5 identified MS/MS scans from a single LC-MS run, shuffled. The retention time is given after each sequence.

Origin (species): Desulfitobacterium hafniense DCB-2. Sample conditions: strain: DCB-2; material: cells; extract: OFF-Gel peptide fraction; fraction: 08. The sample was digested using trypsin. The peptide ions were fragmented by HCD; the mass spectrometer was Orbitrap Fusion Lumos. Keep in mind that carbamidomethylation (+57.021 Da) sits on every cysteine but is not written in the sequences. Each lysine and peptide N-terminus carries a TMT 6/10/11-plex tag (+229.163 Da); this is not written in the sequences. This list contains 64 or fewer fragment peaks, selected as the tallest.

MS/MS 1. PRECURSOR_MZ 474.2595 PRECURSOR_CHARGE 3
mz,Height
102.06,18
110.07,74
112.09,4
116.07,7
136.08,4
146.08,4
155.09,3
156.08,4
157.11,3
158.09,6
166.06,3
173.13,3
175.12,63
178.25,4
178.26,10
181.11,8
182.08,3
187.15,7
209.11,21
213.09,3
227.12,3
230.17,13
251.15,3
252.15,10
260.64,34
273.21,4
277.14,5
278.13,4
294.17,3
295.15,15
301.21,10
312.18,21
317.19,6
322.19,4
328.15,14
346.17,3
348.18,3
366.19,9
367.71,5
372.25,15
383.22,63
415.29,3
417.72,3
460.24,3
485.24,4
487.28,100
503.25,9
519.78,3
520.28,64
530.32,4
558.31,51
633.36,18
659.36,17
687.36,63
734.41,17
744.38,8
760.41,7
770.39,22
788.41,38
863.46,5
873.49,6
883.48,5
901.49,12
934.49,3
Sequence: AADAETLHAHR - 99%
Peaks accounted for: 175.12 y1+ | 312.18 y2+ | 383.22 y3+ | 520.28 y4+ | 260.64 y4++ | 633.36 y5+ | 317.19 y5++ | 734.41 y6+ | 367.71 y6++ | 863.46 y7+ | 934.49 y8+ | 301.21 b1+ | 372.25 b2+ | 487.28 b3+ | 558.31 b4+ | 687.36 b5+ | 788.41 b6+ | 901.49 b7+ | 519.78 b8++ | 157.11 y1-H2O+ | 158.09 y1-NH3+ | 294.17 y2-H2O+ | 295.15 y2-NH3+ | 366.19 y3-NH3+ | 503.25 y4-NH3+ | 770.39 b6-H2O+ | 883.48 b7-H2O+ | 273.21 a1+ | 530.32 a4+ | 659.36 a5+ | 760.41 a6+ | 873.49 a7+ | 181.11 int HA-CO | 209.11 int HA | 251.15 int LH | 322.19 int LHA | 346.17 int HAH | 102.06 immonium E | 110.07 immonium H | 112.09 immonium R-NH3 | 230.17 whole tag
Elution time: 43.5 minutes

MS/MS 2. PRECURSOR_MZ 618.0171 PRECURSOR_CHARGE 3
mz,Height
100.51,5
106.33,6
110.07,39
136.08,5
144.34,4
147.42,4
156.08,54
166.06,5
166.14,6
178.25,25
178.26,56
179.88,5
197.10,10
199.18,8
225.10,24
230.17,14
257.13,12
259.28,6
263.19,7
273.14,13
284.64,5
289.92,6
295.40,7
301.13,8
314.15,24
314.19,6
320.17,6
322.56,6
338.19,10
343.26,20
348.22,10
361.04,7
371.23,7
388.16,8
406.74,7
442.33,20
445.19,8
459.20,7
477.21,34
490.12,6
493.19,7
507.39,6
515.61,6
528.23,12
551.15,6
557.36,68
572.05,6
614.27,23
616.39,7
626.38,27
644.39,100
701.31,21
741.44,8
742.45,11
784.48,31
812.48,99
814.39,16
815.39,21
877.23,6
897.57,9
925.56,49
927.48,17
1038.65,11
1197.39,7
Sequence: LVDSPAIILSHYGTH - 99%
Peaks accounted for: 156.08 y1+ | 257.13 y2+ | 314.15 y3+ | 477.21 y4+ | 614.27 y5+ | 701.31 y6+ | 814.39 y7+ | 927.48 y8+ | 343.26 b1+ | 442.33 b2+ | 557.36 b3+ | 644.39 b4+ | 741.44 b5+ | 812.48 b6+ | 925.56 b7+ | 1038.65 b8+ | 459.20 y4-H2O+ | 626.38 b4-H2O+ | 616.39 a4+ | 784.48 a6+ | 897.57 a7+ | 197.10 int SH-CO | 225.10 int SH | 273.14 int HY-CO | 301.13 int HY | 320.17 int LSH-H2O | 338.19 int LSH | 388.16 int SHY | 445.19 int SHYG | 110.07 immonium H | 136.08 immonium Y | 230.17 whole tag
Elution time: 99.3 minutes

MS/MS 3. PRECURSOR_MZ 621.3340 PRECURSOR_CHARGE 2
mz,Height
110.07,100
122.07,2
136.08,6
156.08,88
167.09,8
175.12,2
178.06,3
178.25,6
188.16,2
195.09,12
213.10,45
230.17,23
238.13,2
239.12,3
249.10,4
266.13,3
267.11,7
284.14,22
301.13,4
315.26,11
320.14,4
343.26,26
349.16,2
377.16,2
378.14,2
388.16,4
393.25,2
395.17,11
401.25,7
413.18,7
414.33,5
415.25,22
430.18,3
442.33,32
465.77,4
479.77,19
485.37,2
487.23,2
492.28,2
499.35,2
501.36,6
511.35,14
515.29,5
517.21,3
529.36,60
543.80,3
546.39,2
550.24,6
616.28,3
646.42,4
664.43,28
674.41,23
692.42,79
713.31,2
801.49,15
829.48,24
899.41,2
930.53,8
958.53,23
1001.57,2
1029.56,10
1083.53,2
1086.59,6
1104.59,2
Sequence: LVSYHEAGH - 99%
Peaks accounted for: 156.08 y1+ | 213.10 y2+ | 284.14 y3+ | 413.18 y4+ | 550.24 y5+ | 713.31 y6+ | 899.41 y8+ | 343.26 b1+ | 442.33 b2+ | 529.36 b3+ | 692.42 b4+ | 829.48 b5+ | 415.25 b5++ | 958.53 b6+ | 479.77 b6++ | 1029.56 b7+ | 515.29 b7++ | 1086.59 b8+ | 543.80 b8++ | 195.09 y2-H2O+ | 266.13 y3-H2O+ | 395.17 y4-H2O+ | 511.35 b3-H2O+ | 674.41 b4-H2O+ | 315.26 a1+ | 414.33 a2+ | 501.36 a3+ | 664.43 a4+ | 801.49 a5+ | 930.53 a6+ | 1001.57 a7+ | 239.12 int HE-CO | 249.10 int HE-H2O | 267.11 int HE | 301.13 int YH | 388.16 int SYH | 430.18 int YHE | 487.23 int VSYH | 517.21 int SYHE | 110.07 immonium H | 136.08 immonium Y | 230.17 whole tag
Elution time: 58.4 minutes

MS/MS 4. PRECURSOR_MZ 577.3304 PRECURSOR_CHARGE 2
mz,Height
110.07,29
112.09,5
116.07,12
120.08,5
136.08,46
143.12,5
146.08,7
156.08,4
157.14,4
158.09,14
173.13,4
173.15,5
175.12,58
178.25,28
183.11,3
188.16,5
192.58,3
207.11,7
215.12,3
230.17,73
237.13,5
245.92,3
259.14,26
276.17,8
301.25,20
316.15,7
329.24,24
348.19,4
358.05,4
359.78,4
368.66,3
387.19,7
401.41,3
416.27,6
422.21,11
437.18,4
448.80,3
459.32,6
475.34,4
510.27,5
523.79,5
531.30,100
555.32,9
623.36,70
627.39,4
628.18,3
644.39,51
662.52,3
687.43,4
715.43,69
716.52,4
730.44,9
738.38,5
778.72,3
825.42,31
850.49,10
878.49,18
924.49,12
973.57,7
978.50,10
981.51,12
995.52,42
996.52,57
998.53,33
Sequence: VSDIAYTR - 99%
Peaks accounted for: 175.12 y1+ | 276.17 y2+ | 510.27 y4+ | 623.36 y5+ | 738.38 y6+ | 825.42 y7+ | 329.24 b1+ | 416.27 b2+ | 531.30 b3+ | 644.39 b4+ | 715.43 b5+ | 878.49 b6+ | 158.09 y1-NH3+ | 259.14 y2-NH3+ | 422.21 y3-NH3+ | 301.25 a1+ | 687.43 a5+ | 850.49 a6+ | 316.15 int SDI | 348.19 int IAY | 387.19 int SDIA | 112.09 immonium R-NH3 | 136.08 immonium Y | 230.17 whole tag
Elution time: 68.0 minutes

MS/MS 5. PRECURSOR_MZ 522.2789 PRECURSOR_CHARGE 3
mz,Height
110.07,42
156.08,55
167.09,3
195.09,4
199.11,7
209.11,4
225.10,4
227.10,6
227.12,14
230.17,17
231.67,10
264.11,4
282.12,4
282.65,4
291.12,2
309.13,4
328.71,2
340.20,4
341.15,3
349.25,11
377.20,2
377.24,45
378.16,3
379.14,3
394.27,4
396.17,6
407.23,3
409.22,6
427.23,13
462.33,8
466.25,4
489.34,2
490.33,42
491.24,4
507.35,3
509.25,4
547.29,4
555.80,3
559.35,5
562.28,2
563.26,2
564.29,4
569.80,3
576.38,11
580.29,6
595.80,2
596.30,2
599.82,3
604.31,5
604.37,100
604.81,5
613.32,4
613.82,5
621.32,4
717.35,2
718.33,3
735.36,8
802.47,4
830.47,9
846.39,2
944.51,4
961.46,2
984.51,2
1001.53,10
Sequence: FINPENGHSLAH - 99%
Peaks accounted for: 156.08 y1+ | 227.12 y2+ | 340.20 y3+ | 427.23 y4+ | 564.29 y5+ | 282.65 y5++ | 621.32 y6+ | 735.36 y7+ | 961.46 y9+ | 377.24 b1+ | 490.33 b2+ | 604.37 b3+ | 830.47 b5+ | 944.51 b6+ | 1001.53 b7+ | 569.80 b8++ | 613.32 b9++ | 209.11 y2-H2O+ | 409.22 y4-H2O+ | 717.35 y7-H2O+ | 718.33 y7-NH3+ | 846.39 y8-H2O+ | 984.51 b7-NH3+ | 604.31 b9-H2O++ | 349.25 a1+ | 462.33 a2+ | 576.38 a3+ | 802.47 a5+ | 167.09 int GH-CO | 195.09 int GH | 199.11 int PE-CO | 225.10 int HS | 227.10 int PE | 264.11 int GHS-H2O | 282.12 int GHS | 309.13 int NGH | 341.15 int NPE | 396.17 int NGHS | 110.07 immonium H | 230.17 whole tag | 604.81 b9-H2O++ M+1 | 613.82 b9++ M+1
Elution time: 71.1 minutes